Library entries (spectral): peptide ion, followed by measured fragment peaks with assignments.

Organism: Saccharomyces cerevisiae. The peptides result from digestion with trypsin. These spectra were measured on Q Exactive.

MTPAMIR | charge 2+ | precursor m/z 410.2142
66.152 (188)
70.065 (753) imm P
72.081 (550)
74.060 (66) imm T
84.045 (60)
84.081 (385)
86.096 (1000) imm L/I
87.055 (159)
88.039 (100)
101.071 (97)
102.054 (73)
104.053 (217) imm M
110.071 (172)
112.074 (45)
120.080 (605)
129.102 (310)
133.060 (74)
136.075 (156)
141.101 (156) int. PA-CO
145.060 (50)
147.112 (76)
158.092 (59) y1-NH3
160.078 (781)
166.086 (85)
169.096 (51) int. PA
175.118 (275) y1
187.143 (78)
201.122 (53)
205.099 (487) a2
233.094 (191) b2
294.168 (594) y5++
314.967 (184)
344.693 (58) y6++
369.122 (169)
419.241 (225) y3
490.279 (475) y4
587.331 (943) y5
Match confidence: near certain, 98%

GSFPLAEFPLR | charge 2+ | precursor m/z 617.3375
86.097 (455) imm L/I
102.055 (46) imm E
110.072 (25)
119.081 (126)
120.081 (1000) imm F
120.218 (27)
129.102 (109)
130.086 (39)
136.075 (175)
143.118 (38)
147.113 (45)
173.128 (27)
175.119 (180) y1
180.101 (50)
183.149 (261) int. PL-CO
195.075 (36)
211.143 (194) int. PL
215.139 (43)
230.113 (187)
253.063 (26)
272.102 (31)
274.116 (84) b3-H2O
282.179 (35) int. PLA
300.132 (26)
368.229 (42) y3-NH3
375.234 (49)
385.254 (84) y3
471.773 (182) y8++
474.301 (91)
483.166 (33)
485.242 (26)
499.913 (29)
532.322 (249) y4
540.193 (38)
587.385 (34)
644.407 (186)
661.366 (146) y5
732.402 (433) y6
745.460 (77)
761.392 (121)
845.482 (264) y7
846.497 (84)
892.523 (33)
901.543 (39)
942.537 (534) y8
973.464 (132)
Match confidence: near certain, 99%

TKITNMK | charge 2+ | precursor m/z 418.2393
64.933 (13)
66.420 (14)
66.423 (13)
70.066 (62)
71.086 (46)
72.081 (54)
74.061 (121) a1
84.045 (93)
84.081 (288) imm K-NH3
84.086 (20)
86.097 (171) imm L/I
87.055 (13) imm N
88.040 (17)
97.485 (26)
99.091 (14)
101.071 (15)
104.053 (48) imm M
110.071 (90)
120.081 (46)
129.102 (1000) y1-H2O
130.086 (71) y1-NH3
141.102 (13)
147.113 (111) y1
149.022 (21)
175.119 (57)
186.123 (15)
187.144 (108)
195.112 (18)
201.123 (98)
212.138 (54) b2-H2O
215.139 (21)
216.098 (26)
230.150 (81) b2
232.138 (15)
253.094 (14)
276.171 (24)
278.153 (43) y2
289.160 (20)
303.178 (17)
303.213 (19)
311.173 (14) int. ITN-H2O
329.182 (66) int. ITN
333.188 (46)
343.234 (21) b3
344.708 (21)
367.714 (49) y6++
375.169 (16) y3-NH3
392.194 (51) y3
432.256 (64)
493.243 (127) y4
543.289 (43)
560.314 (140)
606.331 (304) y5
Match confidence: near certain, 99%

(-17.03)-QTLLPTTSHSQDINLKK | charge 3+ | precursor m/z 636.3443
136.075 (143)
147.112 (166) y1
158.964 (45)
171.112 (40) int. PT-CO
173.128 (118)
175.118 (89)
183.076 (45)
199.106 (44) int. PT
199.181 (40)
200.102 (108)
201.123 (141) int. DI-CO
209.103 (33)
213.160 (36)
228.133 (42) int. IN
229.117 (36) int. DI
243.076 (34)
257.196 (37) y2-H2O
260.103 (133)
275.207 (112) y2
280.164 (177)
282.145 (84)
308.159 (249) b3-H2O
322.185 (38)
326.171 (155) b3
369.175 (37)
411.259 (104) a4
439.254 (38) b4
457.276 (140)
502.330 (42) y4
517.297 (34)
523.265 (114)
524.245 (72) int. PTTSH
541.246 (34)
541.742 (38)
573.294 (133)
585.318 (42) y10++
604.796 (31)
608.353 (84)
615.416 (137) y5
671.334 (32)
686.362 (122) y12++
691.355 (46)
716.878 (45)
725.884 (86) y13-H2O++
726.377 (215) y13-NH3++
730.441 (39) y6
734.888 (1000) y13++
741.421 (44)
758.435 (71)
770.482 (91)
796.495 (65)
854.363 (117)
858.501 (39) y7
913.546 (296)
945.535 (236) y8
967.440 (43)
972.575 (71)
1073.591 (152)
1074.616 (31)
1081.488 (115)
1082.586 (98) y9
1169.623 (87) y10
1194.573 (175)
1270.667 (34) y11
Match confidence: near certain, 99%